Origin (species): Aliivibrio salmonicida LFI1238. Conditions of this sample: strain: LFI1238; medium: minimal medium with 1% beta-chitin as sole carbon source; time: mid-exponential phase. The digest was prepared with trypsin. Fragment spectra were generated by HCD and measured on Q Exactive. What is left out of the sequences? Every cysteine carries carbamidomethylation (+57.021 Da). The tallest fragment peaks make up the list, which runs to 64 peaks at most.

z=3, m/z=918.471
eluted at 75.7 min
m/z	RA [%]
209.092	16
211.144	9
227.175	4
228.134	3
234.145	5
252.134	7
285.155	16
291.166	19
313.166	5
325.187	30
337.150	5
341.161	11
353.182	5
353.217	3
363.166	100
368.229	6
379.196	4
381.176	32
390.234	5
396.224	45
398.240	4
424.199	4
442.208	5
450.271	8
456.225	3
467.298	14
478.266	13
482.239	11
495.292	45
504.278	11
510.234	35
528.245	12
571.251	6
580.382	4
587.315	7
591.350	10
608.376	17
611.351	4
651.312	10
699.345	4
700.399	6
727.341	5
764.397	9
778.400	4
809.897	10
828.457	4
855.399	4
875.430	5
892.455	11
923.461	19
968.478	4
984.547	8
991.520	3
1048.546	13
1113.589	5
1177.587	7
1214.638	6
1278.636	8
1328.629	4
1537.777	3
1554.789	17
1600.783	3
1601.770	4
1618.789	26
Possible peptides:
#1 (pyro)-QPATFPLNAVIPGWTEGVQLM(ox)NVGSK | near certain
PTMs: cyclisation to pyroglutamate on the N-terminus and oxidation on M21
Chemical formula: C125H193N31O37S
Calculated monoisotopic mass: 2752.3894 Da
Explained intensity: 83%
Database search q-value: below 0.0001
Protein match: Peptidyl-prolyl cis-trans isomerase (fkpA, B6EPR0)
Residues: 197-222
Precursor neutral mass: 2752.391 Da
Order not shown by the fragments: Q1-P2, A3-T4, P6-A9, V10-I11, P12-W14, S25-K26
Fragment annotation: 209.092 (b2), 211.144 (internal PL), 228.134 (internal LN), 234.145 (y2), 252.134 (a3), 285.155 (internal NAV), 291.166 (y3), 325.187 (internal PLN), 341.161 (internal PGW), 353.182 (a4), 363.166 (b4-H2O), 381.176 (b4), 390.234 (y4), 396.224 (internal PLNA), 398.240 (internal LNAV), 442.208 (internal PGWT), 495.292 (internal PLNAV), 504.278 (y5), 510.234 (b5-H2O), 528.245 (b5), 571.251 (internal PGWTE), 587.315 (y6-CH4SO), 608.376 (internal PLNAVI), 651.312 (y6), 700.399 (y7-CH4SO), 764.397 (y7), 809.897 (y15^2), 828.457 (y8-CH4SO), 875.430 (y8-NH3), 892.455 (y8), 923.461 (b9), 984.547 (y10-CH4SO), 991.520 (y9), 1048.546 (y10), 1113.589 (y21^2), 1177.587 (y11), 1214.638 (y12-CH4SO), 1278.636 (y12), 1554.789 (y15-CH4SO), 1600.783 (y15-H2O), 1601.770 (y15-NH3), 1618.789 (y15)